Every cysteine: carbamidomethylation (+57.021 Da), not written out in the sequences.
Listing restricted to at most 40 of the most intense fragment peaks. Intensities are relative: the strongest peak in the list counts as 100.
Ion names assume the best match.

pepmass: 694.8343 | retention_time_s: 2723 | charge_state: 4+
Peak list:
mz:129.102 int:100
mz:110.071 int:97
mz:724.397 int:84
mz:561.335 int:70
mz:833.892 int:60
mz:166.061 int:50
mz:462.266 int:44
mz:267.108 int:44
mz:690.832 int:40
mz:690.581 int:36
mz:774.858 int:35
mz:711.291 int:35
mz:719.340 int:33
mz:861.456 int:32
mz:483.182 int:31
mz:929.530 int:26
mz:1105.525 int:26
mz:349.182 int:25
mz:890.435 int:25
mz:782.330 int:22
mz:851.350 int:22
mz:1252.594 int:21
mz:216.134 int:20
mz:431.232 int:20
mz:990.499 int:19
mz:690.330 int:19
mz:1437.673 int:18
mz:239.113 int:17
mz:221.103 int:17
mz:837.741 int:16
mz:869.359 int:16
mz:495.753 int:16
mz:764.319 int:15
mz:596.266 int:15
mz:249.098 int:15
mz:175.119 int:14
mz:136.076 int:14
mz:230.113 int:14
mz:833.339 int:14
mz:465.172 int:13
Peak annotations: {"H immonium": 110.071, "Y immonium": 136.076, "b1": 166.061, "y1": 175.119, "int(SK)": 216.134, "int(TQ)": 230.113, "a2": 239.113, "b2-H2O": 249.098, "b2": 267.108, "y3": 349.182, "y7(2+)": 431.232, "y4": 462.266, "b4-H2O": 465.172, "b4": 483.182, "y8(2+)": 495.753, "y5": 561.335, "b5": 596.266, "precursor-H2O(4+)": 690.330, "precursor-NH3(4+)": 690.581, "y11(2+)": 690.832, "b6": 711.291, "y12(2+)": 719.340, "y6": 724.397, "b7-H2O": 764.319, "y13-NH3(2+)": 774.858, "b7": 782.330, "y14(2+)": 833.892, "b8-H2O": 851.350, "y7": 861.456, "b8": 869.359, "y15(2+)": 890.435, "y8": 990.499, "y9": 1105.525, "y10": 1252.594, "y12": 1437.673}
Proposed peptides:
  (fo)-HTTDLDASKITQGQFDEHYVLSSR, 0.75
  HT(fo)TDLDASKITQGQFDEHYVLSSR, 0.05
  other, 0.20
Neutral mass: 2775.308 Da

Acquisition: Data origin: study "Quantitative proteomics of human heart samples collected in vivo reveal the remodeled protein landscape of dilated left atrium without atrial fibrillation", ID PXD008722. The sample originates from Homo sapiens. Experimental condition: material: right atrium biopsy; clinical group: mitral valve regurgitation; fraction: 3. The proteins underwent trypsin digestion. Which instrument and fragmentation? Q Exactive and HCD.